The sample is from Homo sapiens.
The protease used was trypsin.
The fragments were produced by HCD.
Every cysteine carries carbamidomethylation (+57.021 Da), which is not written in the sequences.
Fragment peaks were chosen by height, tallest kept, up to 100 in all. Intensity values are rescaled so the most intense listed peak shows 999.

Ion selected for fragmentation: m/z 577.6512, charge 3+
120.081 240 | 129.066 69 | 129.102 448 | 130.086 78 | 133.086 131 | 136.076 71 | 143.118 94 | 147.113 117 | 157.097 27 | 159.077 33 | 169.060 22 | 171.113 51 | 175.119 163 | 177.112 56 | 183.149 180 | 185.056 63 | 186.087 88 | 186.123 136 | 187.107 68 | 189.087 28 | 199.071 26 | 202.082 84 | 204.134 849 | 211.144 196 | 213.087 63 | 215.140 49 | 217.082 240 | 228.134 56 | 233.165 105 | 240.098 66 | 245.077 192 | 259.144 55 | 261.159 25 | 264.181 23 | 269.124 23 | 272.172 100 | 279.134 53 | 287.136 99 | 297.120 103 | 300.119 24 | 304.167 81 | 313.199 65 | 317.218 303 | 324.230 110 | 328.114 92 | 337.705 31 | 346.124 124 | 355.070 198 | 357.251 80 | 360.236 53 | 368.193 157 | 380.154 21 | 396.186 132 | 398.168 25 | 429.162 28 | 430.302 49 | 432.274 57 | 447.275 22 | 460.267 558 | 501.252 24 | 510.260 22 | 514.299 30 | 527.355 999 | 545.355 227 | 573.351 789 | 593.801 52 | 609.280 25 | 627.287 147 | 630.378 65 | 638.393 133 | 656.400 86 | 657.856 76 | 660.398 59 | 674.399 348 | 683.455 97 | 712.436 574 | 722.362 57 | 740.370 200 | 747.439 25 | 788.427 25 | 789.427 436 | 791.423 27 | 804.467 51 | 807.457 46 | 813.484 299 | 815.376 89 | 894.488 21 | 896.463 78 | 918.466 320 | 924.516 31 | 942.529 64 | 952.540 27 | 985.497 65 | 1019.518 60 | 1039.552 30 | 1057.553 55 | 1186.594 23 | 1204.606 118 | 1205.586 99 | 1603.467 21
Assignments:
m/z 527.36: y5
m/z 204.13: y2
m/z 573.35: b5
m/z 712.44: y7
m/z 460.27: b4
m/z 129.10: y1-H2O
m/z 789.43: b7
m/z 674.40: b6
m/z 918.47: b8
m/z 317.22: y3
m/z 813.48: y8
m/z 120.08: imm(F)
m/z 217.08: int. TN(deam)
m/z 545.36: a5
m/z 211.14: int. PL
m/z 245.08: int. N(deam)E
m/z 183.15: int. PL-CO
m/z 186.12: y2-H2O
m/z 638.39: y6-NH3
m/z 346.12: int. TN(deam)E
m/z 1204.61: b11
m/z 147.11: y1
m/z 324.23: int. PLI
m/z 233.17: int. FI-CO
m/z 287.14: int. TGQ
m/z 143.12: int. IG-CO
m/z 328.11: int. TN(deam)E-H2O
m/z 186.09: int. GQ
m/z 304.17: int. GVF
m/z 130.09: y1-NH3
m/z 187.11: y2-NH3
m/z 313.20: b3
m/z 942.53: y9
m/z 1019.52: b9
m/z 432.27: a4
m/z 1057.55: y10
m/z 593.80: b11-H2O^2+
m/z 171.11: int. IG
m/z 430.30: y4
m/z 215.14: int. IT
m/z 159.08: int. TG
m/z 924.52: y9-H2O
m/z 337.71: b6^2+
m/z 189.09: int. TN(deam)-CO
m/z 157.10: int. GV
m/z 199.07: int. TN(deam)-H2O
m/z 261.16: int. FI
m/z 501.25: b9-H2O^2+
m/z 269.12: int. TGQ-H2O
m/z 264.18: y5^2+
m/z 1186.59: b11-H2O
m/z 510.26: b9^2+
Plausible peptides:
1) RGVFITN(deam)ETGQPLIGK, 0.99
Mods: deamidation on N7
Chemical formula: C77H127N21O24
Theoretical neutral mass: 1729.9363 Da
Bond coverage: 12 of 15
Source protein: Lysosomal alpha-glucosidase (GAA, P10253)
Neutral mass: 1729.932 Da
Order taken from the database: R1-V3, G10-Q11